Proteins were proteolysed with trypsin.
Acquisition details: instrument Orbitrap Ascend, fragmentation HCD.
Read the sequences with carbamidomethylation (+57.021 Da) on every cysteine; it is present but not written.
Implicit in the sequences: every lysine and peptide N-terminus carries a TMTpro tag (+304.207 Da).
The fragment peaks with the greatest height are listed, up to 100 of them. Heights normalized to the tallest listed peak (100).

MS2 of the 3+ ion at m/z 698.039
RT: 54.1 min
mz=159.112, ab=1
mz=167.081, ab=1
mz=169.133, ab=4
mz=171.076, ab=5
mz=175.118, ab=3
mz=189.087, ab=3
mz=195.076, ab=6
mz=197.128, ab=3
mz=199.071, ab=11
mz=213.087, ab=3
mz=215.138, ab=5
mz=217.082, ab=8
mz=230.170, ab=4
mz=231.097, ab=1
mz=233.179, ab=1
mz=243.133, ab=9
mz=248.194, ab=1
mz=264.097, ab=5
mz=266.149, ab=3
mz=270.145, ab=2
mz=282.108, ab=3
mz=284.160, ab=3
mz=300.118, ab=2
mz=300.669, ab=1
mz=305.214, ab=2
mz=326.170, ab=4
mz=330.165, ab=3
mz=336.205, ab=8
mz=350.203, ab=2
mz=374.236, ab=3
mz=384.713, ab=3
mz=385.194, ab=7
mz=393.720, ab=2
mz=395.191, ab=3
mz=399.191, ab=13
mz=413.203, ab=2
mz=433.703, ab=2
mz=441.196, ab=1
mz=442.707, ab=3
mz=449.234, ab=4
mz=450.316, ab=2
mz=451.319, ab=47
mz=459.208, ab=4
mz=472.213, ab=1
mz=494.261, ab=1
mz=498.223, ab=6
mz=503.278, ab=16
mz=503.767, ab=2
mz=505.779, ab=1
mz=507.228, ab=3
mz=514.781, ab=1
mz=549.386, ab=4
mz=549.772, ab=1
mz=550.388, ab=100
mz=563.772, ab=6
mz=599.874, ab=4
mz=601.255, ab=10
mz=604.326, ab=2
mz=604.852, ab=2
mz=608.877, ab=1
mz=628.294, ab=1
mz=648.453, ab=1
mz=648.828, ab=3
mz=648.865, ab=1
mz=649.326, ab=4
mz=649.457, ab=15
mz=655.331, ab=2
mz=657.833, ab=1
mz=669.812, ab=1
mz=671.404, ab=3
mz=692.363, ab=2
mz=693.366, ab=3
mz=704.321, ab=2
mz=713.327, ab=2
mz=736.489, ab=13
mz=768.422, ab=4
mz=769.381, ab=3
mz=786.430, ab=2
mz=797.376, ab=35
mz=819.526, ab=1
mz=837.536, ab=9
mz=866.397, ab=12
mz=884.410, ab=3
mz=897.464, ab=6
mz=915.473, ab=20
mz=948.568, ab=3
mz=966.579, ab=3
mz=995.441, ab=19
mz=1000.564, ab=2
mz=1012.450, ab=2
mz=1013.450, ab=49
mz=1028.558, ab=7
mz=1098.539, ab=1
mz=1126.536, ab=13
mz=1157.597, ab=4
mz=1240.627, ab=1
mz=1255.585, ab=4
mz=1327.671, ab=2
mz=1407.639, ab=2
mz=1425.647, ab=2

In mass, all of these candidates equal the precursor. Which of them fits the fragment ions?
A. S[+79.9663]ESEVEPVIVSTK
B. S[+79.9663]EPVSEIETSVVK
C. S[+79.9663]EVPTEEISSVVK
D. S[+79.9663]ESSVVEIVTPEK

S[+79.9663]EPVSEIETSVVK, labeled B.

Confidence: 99%
Assigned peaks: 451.32: y(1), 550.39: y(2), 649.46: y(3), 736.49: y(4), 837.54: y(5), 966.58: y(6), 604.85: y(8)^2+, 472.21: b(1), 601.26: b(2), 797.38: b(4), 884.41: b(5), 1013.45: b(6), 1126.54: b(7), 1255.59: b(8), 819.53: y(5)-H2O, 948.57: y(6)-H2O, 503.28: b(2)-H3PO4, 786.43: b(5)-H3PO4, 866.40: b(5)-H2O, 915.47: b(6)-H3PO4, 995.44: b(6)-H2O, 1028.56: b(7)-H3PO4, 1157.60: b(8)-H3PO4, 1425.65: b(10)-H2O, 769.38: a(4), 1098.54: a(7), 692.36: prec-NH3^3+, 169.13: internal PV-CO, 171.08: internal TS-H2O, 189.09: internal TS, 197.13: internal PV, 199.07: internal SE-H2O, 213.09: internal ET-H2O, 215.14: internal EI-CO, 217.08: internal SE, 231.10: internal ET, 243.13: internal EI, 266.15: internal PVS-H2O, 284.16: internal PVS, 326.17: internal EPV, 330.17: internal SEI, 413.20: internal EPVS, 459.21: internal SEIE, 655.33: internal PVSEIE, 305.21: whole tag